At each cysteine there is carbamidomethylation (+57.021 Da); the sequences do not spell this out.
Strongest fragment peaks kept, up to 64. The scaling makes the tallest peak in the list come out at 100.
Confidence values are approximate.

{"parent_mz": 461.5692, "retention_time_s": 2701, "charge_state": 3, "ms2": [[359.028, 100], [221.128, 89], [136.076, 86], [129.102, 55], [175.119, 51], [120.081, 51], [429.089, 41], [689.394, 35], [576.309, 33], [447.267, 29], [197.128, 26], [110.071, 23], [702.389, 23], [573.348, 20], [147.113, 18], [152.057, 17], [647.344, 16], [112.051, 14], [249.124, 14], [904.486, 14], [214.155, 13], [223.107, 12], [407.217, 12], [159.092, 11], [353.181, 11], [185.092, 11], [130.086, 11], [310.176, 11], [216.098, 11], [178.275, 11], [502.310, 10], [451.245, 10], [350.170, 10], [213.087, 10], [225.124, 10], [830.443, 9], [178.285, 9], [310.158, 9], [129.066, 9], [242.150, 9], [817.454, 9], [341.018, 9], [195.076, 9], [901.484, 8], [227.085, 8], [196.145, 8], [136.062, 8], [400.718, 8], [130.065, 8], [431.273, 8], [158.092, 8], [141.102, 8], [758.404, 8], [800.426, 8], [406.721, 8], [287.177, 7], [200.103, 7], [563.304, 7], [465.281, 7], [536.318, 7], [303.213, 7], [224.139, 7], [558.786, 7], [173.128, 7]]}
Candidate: TFETSQLESGKR (prob. 99%)
Mods: none; Molecular formula: C58H95N17O22; Calculated monoisotopic mass: 1381.6838 Da; Mass error: +1.5 ppm; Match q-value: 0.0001; Measured neutral mass: 1381.686 Da
Assignments: 120.08 [immonium F] | 158.09 [y1-NH3] | 175.12 [y1] | 221.13 [a2] | 224.14 [y4++] | 249.12 [b2] | 303.21 [y2] | 350.17 [a3] | 400.72 [y7-NH3++] | 447.27 [y4] | 558.79 [y10-H2O++] | 576.31 [y5] | 689.39 [y6] | 800.43 [y7-NH3] | 817.45 [y7] | 904.49 [y8]
Likely interfering peptide: QLQLAQEAAQKR (3+), giving 242.15 [b2] | 431.27 [y3] | 502.31 [y4] | 573.35 [y5] | 702.39 [y6] | 830.44 [y7] | 901.48 [y8]

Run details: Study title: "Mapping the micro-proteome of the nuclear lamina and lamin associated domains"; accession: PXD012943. Organism: Mus musculus. Proteolytic enzyme: trypsin. Peptides were fragmented with HCD and the spectra were recorded on LTQ Orbitrap.